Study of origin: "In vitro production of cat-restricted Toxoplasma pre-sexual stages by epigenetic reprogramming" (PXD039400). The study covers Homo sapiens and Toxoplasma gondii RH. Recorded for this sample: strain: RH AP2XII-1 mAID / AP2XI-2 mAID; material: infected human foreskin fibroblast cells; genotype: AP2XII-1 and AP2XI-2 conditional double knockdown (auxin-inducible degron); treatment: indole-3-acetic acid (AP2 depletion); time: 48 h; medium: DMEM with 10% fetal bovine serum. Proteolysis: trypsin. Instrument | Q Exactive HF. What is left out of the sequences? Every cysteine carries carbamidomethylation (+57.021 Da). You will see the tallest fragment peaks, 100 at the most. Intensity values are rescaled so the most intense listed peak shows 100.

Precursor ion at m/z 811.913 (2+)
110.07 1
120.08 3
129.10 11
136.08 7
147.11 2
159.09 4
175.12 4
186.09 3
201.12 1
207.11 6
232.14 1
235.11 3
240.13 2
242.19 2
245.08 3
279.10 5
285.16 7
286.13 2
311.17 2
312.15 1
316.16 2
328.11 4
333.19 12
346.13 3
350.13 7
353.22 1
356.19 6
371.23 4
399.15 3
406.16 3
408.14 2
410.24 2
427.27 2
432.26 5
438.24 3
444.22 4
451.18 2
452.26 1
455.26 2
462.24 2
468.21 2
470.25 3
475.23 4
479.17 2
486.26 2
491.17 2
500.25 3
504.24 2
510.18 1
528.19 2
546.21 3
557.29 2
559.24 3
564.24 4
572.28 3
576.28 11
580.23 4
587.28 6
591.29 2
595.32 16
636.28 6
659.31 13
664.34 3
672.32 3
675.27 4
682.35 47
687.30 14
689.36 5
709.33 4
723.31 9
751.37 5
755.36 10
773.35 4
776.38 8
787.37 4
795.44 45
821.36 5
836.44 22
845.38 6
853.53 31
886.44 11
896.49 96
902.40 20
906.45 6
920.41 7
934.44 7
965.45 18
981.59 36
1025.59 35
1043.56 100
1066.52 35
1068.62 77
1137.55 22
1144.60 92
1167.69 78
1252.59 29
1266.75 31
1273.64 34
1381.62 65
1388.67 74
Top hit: LKEDATEFLNEWK (confidence 99%)
Mods: none
Chemical formula: C74H111N17O24
Calculated mass: 1621.7988 Da
Share of listed intensity explained: 21%
Backbone bonds with an ion: 11 of 12
Species: Toxoplasma gondii
Observed mass: 1621.811 Da
Stretches of unproven order: T6-E7
Interpreted peaks:
mz,ion
1381.62,y11
1066.52,y8
1252.59,y10
1137.55,y9
836.44,y6
333.19,y2
576.28,y4
129.10,y1-H2O
755.36,y12++
934.44,b8
906.45,a8
689.36,y5
444.22,y3-H2O
371.23,b3
787.37,b7
159.09,imm. W
572.28,b10-H2O++
672.32,y5-NH3
559.24,y4-NH3
120.08,imm. F
557.29,b5
486.26,b4
242.19,b2
316.16,y2-NH3
462.24,y3
147.11,y1
353.22,b3-H2O